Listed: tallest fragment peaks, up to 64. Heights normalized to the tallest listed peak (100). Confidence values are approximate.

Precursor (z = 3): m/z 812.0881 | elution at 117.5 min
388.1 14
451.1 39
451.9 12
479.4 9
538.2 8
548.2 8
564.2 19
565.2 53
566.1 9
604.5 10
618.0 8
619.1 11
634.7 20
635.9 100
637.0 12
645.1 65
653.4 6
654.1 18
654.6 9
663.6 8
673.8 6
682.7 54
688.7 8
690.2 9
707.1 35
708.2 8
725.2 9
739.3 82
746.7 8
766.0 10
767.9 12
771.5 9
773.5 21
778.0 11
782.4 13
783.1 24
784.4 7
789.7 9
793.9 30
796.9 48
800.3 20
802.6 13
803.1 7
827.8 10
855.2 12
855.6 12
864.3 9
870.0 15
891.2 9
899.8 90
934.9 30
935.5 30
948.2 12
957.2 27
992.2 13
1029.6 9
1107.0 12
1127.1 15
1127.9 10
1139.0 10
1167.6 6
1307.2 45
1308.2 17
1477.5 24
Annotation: 451.1 -> y1; 451.9 -> y1+i; 564.2 -> y8²⁺; 565.2 -> y2; 566.1 -> y2+i; 604.5 -> b8²⁺; 618.0 -> y3-H2O; 619.1 -> y3-NH3; 635.9 -> y3; 637.0 -> y3+i; 645.1 -> b9-H2O²⁺; 654.1 -> b9²⁺; 673.8 -> b10-H2O²⁺; 682.7 -> b10²⁺; 690.2 -> y4-NH3; 707.1 -> y4; 708.2 -> y4+i; 739.3 -> b11²⁺; 778.0 -> b4; 783.1 -> b12²⁺; 855.2 -> b13-H2O²⁺; 864.3 -> b13²⁺; 870.0 -> y5; 899.8 -> b14²⁺; 935.5 -> b15²⁺; 957.2 -> y6; 992.2 -> b16²⁺; 1107.0 -> b7; 1307.2 -> b9; 1308.2 -> b9+i; 1477.5 -> b11
Match: (tmtpro)-GDDWSNQTVGISYAANK(tmtpro) [confident, 99%]
Formula: C94[13C]14H166N24[15N]4O35; Error: +0.1 ppm; Explained intensity: 67%; Bond coverage: 11 of 16

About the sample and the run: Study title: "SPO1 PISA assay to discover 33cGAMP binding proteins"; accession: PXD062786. Species: Bacillus phage SPO1. Sample conditions: material: phage-infected cell lysate; extract: soluble protein after heat treatment (PISA); multiplexed conditions: buffer control, 3′3′-cGAMP 200 µM, 3′3′-cGG 200 µM; heat gradient 48–58 °C. Cleavage enzyme: trypsin. Instrument: Orbitrap Eclipse, CID. Fragments were measured at unit resolution, so match them within 0.5 m/z.